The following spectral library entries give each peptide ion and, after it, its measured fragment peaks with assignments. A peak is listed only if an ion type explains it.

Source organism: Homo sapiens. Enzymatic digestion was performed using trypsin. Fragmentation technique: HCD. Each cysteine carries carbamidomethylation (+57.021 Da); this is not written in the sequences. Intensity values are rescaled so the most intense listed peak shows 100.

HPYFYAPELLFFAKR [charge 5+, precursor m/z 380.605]
102.055	4	Imm-E
110.072	3	Imm-H
120.081	100	Imm-F
136.076	56	Imm-Y
175.119	5	y1
199.108	5	internal PE-CO
227.103	16	internal PE
235.120	24	b2
261.163	10	y4^2
334.698	18	y5^2
340.187	4	internal PEL
374.222	11	y9^3
374.251	18	y3
391.240	9	y6^2
398.182	14	b3
447.779	4	y7^2
512.303	3	y8^2
521.321	28	y4
545.250	4	b4
560.830	10	y9^2
668.389	23	y5
708.314	3	b5
779.352	12	b6
781.474	13	y6
1023.600	3	y8
ID confidence: firm

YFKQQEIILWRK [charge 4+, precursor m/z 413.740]
120.081	41	Imm-F
129.102	25	y1-H2O
130.086	9	y1-NH3
136.075	100	Imm-Y
147.112	13	y1
283.143	13	a2
301.691	8	y4^2
358.232	7	y5^2
447.935	5	y10^3
448.271	8	y10^3 isotope
489.292	39	y3
496.960	12	y11^3
514.262	7	internal KQQE
598.349	7	y9-H2O^2
598.846	11	y9-NH3^2
602.375	66	y4
607.350	7	y9^2
671.404	6	y10^2
715.459	34	y5
ID confidence: good